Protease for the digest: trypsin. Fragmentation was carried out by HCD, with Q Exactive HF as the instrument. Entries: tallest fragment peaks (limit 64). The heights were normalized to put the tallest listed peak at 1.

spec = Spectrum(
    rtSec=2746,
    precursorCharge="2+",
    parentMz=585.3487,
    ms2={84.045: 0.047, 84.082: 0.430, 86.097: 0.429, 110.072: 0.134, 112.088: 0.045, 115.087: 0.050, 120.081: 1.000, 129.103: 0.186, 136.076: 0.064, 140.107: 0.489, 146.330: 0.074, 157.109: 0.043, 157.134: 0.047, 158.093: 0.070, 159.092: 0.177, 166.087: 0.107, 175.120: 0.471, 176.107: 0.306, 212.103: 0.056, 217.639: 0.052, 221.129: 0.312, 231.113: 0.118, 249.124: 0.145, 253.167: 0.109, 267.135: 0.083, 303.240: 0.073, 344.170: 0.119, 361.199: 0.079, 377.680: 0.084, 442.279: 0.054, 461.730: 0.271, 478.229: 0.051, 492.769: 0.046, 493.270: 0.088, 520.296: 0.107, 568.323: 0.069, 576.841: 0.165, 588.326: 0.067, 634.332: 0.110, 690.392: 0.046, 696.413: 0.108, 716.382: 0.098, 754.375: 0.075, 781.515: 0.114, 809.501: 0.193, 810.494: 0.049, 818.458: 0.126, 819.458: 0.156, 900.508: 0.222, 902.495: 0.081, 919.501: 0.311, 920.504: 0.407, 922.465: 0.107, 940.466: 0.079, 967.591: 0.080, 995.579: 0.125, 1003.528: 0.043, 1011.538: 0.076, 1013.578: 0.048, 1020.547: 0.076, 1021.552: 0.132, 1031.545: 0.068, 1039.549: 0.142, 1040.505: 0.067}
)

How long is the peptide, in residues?
8 residues long.

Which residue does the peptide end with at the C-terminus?
Arginine [R].

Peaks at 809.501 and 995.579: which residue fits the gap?
That is a gap of 186.078, so it matches tryptophan (W) (residue mass 186.079).

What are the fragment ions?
{"84.05": "Q-NH3 immonium", "86.10": "L/I immonium", "112.09": "R-NH3 immonium", "157.11": "y1-H2O", "158.09": "y1-NH3", "159.09": "W immonium", "175.12": "y1", "253.17": "b2-NH3", "344.17": "y2-NH3", "361.20": "y2", "520.30": "y7-NH3++", "576.84": "p-NH3++", "588.33": "y4", "696.41": "b5", "716.38": "y5", "809.50": "b6", "900.51": "y6", "967.59": "a7", "995.58": "b7"}

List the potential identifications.
* LRK(+56.03)QNIWR - very likely

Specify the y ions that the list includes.
y1, y2, y4, y5 and y6.

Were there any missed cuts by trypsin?
Yes: after R2 (1 in all).